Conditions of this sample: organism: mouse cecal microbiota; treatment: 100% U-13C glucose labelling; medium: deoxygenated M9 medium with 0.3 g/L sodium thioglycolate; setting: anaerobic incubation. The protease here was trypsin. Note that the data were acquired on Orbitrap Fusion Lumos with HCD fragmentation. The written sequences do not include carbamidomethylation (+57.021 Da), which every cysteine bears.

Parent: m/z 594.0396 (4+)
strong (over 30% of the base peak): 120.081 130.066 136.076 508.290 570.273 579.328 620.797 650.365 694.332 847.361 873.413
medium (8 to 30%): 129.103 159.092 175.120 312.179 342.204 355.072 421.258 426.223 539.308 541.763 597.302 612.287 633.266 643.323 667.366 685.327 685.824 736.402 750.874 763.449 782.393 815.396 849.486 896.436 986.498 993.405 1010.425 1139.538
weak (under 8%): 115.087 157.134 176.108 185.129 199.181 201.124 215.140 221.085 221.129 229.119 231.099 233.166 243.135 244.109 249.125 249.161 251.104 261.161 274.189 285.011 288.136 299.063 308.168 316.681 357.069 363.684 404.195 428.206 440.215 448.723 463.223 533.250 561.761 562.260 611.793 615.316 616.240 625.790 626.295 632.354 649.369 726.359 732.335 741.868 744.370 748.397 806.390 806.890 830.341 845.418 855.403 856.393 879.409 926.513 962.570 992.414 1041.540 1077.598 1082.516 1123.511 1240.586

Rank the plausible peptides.
1. KVDNWTEIFTGWNDQLNHR | 99%

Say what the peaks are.
immonium F 120.081, immonium W 159.092, y1 175.120, int EI-28 215.140, int FT-28 221.129, int TE 231.099, int IF-28 233.166, int EI 243.135, int GW 244.109, int FT 249.125, int IF 261.161, int WT 288.136, y2 312.179, b6-18^2 363.684, y3 426.223, b7-18^2 428.206, b4-17 440.215, y7^2 448.723, y11^3 463.223, y8-17^2 533.250, y4 539.308, y8^2 541.763, y9-17^2 561.761, y9-17^2 M+1 562.260, y9^2 570.273, y10-18^2 611.793, y10-17^2 612.287, y10^2 620.797, b5-17 626.295, b5 643.323, y5 667.366, y11-18^2 685.327, y11-17^2 685.824, y11^2 694.332, b6-18 726.359, y12-18^2 741.868, b6 744.370, y12^2 750.874, y6 782.393, y13-18^2 806.390, y13-17^2 806.890, y13^2 815.396, a7 845.418, b7-18 855.403, b7-17 856.393, b7 873.413, y7-17 879.409, y7 896.436, b8 986.498, y8 1082.516, y9 1139.538, y10 1240.586